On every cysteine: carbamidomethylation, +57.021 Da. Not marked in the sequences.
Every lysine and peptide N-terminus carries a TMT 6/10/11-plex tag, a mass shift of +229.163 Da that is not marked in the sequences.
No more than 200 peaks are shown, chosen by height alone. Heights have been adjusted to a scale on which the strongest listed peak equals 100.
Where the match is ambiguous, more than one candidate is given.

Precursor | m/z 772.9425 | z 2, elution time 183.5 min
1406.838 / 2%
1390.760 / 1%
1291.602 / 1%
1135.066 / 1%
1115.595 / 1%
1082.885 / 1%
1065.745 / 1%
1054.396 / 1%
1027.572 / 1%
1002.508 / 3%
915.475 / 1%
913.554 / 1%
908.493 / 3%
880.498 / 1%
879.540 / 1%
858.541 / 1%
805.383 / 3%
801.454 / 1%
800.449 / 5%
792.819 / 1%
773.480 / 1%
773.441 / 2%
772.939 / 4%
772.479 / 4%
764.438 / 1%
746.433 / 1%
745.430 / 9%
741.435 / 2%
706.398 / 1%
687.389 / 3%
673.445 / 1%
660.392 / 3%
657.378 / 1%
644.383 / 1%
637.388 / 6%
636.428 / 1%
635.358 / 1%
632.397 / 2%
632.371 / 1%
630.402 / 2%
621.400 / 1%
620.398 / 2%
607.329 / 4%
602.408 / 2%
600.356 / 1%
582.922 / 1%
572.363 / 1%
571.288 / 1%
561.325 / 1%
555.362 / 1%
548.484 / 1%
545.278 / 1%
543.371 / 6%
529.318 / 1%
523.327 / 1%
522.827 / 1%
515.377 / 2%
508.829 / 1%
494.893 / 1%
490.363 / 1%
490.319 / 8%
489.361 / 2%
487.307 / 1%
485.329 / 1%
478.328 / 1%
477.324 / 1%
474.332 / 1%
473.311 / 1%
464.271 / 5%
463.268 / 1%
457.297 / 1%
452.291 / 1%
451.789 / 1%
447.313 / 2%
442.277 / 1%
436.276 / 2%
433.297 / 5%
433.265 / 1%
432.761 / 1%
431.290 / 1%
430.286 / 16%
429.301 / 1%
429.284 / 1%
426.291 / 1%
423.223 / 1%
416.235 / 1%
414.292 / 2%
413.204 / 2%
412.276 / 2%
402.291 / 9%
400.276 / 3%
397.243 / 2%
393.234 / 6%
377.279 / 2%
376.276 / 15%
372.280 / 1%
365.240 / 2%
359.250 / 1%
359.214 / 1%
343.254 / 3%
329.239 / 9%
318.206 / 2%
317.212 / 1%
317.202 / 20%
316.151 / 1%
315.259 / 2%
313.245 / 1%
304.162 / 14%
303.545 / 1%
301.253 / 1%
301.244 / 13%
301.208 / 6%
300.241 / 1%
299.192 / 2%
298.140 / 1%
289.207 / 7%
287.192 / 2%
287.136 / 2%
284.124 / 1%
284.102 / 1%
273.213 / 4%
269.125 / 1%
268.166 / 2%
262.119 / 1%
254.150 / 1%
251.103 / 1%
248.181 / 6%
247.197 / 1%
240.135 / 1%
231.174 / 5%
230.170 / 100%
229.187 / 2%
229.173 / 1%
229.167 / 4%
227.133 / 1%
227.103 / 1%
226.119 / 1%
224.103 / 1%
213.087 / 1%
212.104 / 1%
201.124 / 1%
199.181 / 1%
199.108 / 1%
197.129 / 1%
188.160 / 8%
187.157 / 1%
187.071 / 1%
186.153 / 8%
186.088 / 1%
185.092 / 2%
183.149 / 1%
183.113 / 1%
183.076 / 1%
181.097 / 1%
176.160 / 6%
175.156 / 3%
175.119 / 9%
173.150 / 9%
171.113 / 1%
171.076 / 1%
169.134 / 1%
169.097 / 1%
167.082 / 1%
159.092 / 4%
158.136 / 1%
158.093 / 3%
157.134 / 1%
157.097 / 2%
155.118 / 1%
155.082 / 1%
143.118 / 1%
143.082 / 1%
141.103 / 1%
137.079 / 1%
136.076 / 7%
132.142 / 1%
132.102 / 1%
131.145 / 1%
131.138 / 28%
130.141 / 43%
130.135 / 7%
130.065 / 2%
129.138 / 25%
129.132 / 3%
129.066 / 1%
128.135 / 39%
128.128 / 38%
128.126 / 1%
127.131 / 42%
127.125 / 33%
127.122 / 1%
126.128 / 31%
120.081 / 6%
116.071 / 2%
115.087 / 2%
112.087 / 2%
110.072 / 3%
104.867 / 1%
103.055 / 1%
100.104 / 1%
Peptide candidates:
  SLLSDYFGGK: 99%
Chemical formula: C66[13C]8H115N13[15N]2O20
Calculated monoisotopic mass: 1543.8652 Da
Mass error: +3.4 ppm
Cleavages seen: 9 of 9
Annotation:
376.276: y1 +K
433.297: y2 +G
490.319: y3 +G
637.388: y4 +F
800.449: y5 +Y
915.475: y6 +D
1002.508: y7 +S
1115.595: y8 +L
317.202: b1 +S
430.286: b2 +L
543.371: b3 +L
630.402: b4 +S
745.430: b5 +D
908.493: b6 +Y
359.250: y1-NH3
412.276: b2-H2O
289.207: a1
402.291: a2
515.377: a3
602.408: a4
880.498: a6
772.939: prec++
262.119: internal-FGG
298.140: internal-LSD-H2O
316.151: internal-LSD
120.081: imm. F
136.076: imm. Y
230.170: tag ion
126.128: reporter
127.122: reporter
127.125: reporter
127.131: reporter
128.126: reporter
128.128: reporter
128.135: reporter
129.132: reporter
129.138: reporter
130.135: reporter
130.141: reporter
131.138: reporter
131.145: reporter
132.142: reporter 13C
137.079: imm. Y 13C
231.174: tag ion 13C
318.206: b1 13C
377.279: y1 13C
431.290: b2 13C
746.433: b5 13C
773.441: prec++ 13C
801.454: y5 13C

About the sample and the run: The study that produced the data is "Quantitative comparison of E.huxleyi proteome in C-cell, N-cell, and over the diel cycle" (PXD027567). Organism(s): Emiliania huxleyi. The digesting enzyme was trypsin. Spectra were recorded on Q Exactive HF using HCD fragmentation.